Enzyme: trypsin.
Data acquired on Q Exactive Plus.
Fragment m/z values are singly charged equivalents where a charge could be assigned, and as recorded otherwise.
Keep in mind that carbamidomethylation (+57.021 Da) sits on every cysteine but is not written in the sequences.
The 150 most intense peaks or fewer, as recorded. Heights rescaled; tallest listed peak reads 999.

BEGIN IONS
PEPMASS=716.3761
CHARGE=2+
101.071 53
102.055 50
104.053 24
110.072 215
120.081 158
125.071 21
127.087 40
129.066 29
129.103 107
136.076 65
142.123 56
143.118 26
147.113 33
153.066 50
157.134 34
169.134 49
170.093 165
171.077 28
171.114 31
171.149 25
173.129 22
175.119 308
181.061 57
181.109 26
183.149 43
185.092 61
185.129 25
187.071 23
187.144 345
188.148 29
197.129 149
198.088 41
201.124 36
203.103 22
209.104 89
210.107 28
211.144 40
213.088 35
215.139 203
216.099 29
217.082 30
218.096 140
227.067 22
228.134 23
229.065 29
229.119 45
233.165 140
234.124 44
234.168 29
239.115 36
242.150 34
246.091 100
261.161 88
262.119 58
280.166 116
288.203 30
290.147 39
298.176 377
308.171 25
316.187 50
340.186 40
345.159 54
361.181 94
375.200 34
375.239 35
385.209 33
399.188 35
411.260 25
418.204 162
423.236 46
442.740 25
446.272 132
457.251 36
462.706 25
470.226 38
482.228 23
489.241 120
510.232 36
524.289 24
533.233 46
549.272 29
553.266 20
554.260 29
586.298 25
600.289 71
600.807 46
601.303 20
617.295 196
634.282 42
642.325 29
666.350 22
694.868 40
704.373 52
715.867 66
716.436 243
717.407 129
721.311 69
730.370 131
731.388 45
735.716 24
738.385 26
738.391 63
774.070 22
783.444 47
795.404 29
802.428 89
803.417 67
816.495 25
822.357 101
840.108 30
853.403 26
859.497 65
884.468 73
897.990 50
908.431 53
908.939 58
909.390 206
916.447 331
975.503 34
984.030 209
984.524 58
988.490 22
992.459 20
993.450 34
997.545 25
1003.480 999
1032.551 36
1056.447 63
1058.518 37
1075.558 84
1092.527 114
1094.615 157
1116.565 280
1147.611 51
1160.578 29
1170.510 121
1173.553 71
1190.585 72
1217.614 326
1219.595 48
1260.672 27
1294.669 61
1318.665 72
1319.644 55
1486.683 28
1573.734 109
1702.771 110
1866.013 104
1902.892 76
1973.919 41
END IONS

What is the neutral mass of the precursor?
It comes to 1430.738 Da, via (m/z − 1.00728) × 2.

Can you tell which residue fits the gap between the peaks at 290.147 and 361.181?
Difference 71.034, in line with alanine (A) (residue mass 71.037).

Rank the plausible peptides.
ITTLSDALQQADR
Match confidence: 99%
Competing matches: -

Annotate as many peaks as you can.
y(1) at 175.119, y(2) at 290.147, y(3) at 361.181, y(4) at 489.241, y(5) at 617.295, y(8) at 916.447, y(9) at 1003.480, y(10) at 1116.565, y(11) at 1217.614, y(12) at 1318.665, b(2) at 215.139, b(3) at 316.187, b(2)-H2O at 197.129, b(3)-H2O at 298.176, b(4)-H2O at 411.260, a(2) at 187.144, internal-AL-CO at 157.134, internal-LS-CO at 173.129, internal-TT-H2O at 185.092, internal-AL at 185.129, internal-DA at 187.071, internal-LS at 201.124, internal-TT at 203.103, internal-LQ at 242.150, Q immonium at 101.071, a(2)+i at 188.148

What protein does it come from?
Sulfurtransferase (HWQ14_18430, A0A7H8UI25), residues 123 to 135.